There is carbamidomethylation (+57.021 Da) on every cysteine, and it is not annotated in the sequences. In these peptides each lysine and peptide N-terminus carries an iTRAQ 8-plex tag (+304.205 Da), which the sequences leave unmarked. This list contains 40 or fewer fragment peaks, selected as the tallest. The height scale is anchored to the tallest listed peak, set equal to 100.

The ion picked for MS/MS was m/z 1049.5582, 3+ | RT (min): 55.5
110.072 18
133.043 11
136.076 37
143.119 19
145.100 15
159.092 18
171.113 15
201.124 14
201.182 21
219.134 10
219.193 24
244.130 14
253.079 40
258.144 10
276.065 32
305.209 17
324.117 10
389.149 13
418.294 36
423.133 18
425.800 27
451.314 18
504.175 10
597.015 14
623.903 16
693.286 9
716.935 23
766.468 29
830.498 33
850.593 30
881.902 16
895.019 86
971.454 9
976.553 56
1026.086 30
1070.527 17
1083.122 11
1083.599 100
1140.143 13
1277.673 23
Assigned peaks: y2 at 219.134; b1 at 418.294; b2 at 850.593; b2²⁺ at 425.800; b6²⁺ at 623.903; b8²⁺ at 716.935; b9²⁺ at 766.468; b10²⁺ at 830.498; b11²⁺ at 895.019; b12²⁺ at 976.553; b13²⁺ at 1026.086; b14²⁺ at 1083.599; b15²⁺ at 1140.143; b17²⁺ at 1277.673; y2-H2O at 201.124; y3-H2O at 258.144; int(GI-CO) at 143.119; int(GI) at 171.113; int(CD) at 276.065; int(DIC) at 389.149; int(CDF) at 423.133; int(DICD) at 504.175; Imm-C(cam) at 133.043; Imm-Y at 136.076
Rank 1: IKPEGIGEVQEYVDICDFAVGLS
Probability: 0.99
Mods: only the fixed ones
Chemical formula: C127[13C]14H224N32[15N]2O44S
Calculated monoisotopic mass: 3145.6467 Da
Precursor error: +1.9 ppm
Explained intensity: 72%
Bond coverage: 13 of 22
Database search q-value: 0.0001
From protein: aldehyde dehydrogenase (NAD(+)) (C7M84_005178, A0A3R7PT34)
Protein's organism: Penaeus vannamei
Order taken from the database: P3-I6, G7-E8, C16-D17, F18-G21, L22-S23

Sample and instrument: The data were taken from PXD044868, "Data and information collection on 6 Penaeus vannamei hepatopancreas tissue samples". The analysed material came from Penaeus vannamei. Sample conditions: material: hepatopancreas; treatment: white spot syndrome virus infection; time: 12 h post infection. The digesting enzyme was trypsin. Instrument of acquisition: Q Exactive HF.